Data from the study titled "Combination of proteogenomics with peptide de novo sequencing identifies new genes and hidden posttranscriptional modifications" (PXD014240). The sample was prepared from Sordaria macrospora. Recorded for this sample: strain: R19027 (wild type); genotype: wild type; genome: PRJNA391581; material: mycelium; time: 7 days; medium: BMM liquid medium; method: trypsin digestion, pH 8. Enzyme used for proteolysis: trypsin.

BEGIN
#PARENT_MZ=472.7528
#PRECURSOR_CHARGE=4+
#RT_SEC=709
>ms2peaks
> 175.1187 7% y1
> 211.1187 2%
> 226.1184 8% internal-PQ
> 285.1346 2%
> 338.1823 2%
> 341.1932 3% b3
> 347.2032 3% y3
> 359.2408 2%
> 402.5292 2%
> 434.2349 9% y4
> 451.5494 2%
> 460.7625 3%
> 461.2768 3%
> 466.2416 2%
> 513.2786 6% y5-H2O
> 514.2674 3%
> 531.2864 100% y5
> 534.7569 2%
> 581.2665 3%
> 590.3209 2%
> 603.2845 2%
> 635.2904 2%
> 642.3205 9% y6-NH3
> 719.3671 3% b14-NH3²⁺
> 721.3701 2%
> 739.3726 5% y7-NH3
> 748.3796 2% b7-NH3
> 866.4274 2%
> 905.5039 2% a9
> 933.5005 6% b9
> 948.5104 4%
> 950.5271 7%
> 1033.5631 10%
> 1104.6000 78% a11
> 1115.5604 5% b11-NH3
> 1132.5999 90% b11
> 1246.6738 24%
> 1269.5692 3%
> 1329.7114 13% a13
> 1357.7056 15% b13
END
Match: [Acetyl]-AARPGNRPAQAPQPSTAR (fairly confident)
PTMs: acetylation on the N-terminus; Explained intensity: 81%; Bond coverage: 7 of 17; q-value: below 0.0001; Taxon: Sordaria macrospora; Precursor neutral mass: 1886.982 Da; Stretches of unproven order: A1-R3, P4-A9, Q10-A11, P12-Q13, T16-A17